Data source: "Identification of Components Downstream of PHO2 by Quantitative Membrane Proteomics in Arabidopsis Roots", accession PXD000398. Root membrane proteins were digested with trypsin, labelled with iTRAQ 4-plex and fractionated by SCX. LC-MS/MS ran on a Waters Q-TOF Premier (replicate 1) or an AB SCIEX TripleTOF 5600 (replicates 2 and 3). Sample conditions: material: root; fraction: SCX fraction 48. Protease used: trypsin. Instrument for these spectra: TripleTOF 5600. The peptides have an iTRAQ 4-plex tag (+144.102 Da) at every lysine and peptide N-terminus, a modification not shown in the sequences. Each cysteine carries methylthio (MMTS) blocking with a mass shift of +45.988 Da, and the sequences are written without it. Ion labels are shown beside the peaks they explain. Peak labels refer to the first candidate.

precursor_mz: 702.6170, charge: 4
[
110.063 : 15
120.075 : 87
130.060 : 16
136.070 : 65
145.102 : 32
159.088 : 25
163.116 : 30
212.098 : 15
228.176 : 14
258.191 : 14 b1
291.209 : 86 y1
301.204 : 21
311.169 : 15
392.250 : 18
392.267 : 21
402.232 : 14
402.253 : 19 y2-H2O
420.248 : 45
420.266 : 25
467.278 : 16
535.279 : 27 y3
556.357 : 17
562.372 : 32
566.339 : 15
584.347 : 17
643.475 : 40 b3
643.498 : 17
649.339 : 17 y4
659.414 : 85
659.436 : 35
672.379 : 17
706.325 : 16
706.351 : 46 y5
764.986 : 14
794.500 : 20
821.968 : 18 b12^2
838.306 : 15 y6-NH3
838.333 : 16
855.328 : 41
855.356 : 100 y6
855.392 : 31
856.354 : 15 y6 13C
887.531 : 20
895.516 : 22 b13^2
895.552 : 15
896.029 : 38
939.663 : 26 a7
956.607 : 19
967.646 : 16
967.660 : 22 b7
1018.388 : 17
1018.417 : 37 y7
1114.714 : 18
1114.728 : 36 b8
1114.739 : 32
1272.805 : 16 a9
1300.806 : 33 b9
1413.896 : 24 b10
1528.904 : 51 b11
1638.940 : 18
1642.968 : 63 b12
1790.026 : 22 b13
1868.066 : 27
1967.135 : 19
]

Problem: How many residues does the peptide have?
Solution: It contains 20 residues.

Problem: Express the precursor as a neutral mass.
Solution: Taking the proton mass 1.00728 off the m/z and then multiplying by 4 gives 2806.439 Da.

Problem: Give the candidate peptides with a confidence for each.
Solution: ILKPGGLFWLDNFYCGNDEK
Probability: 99%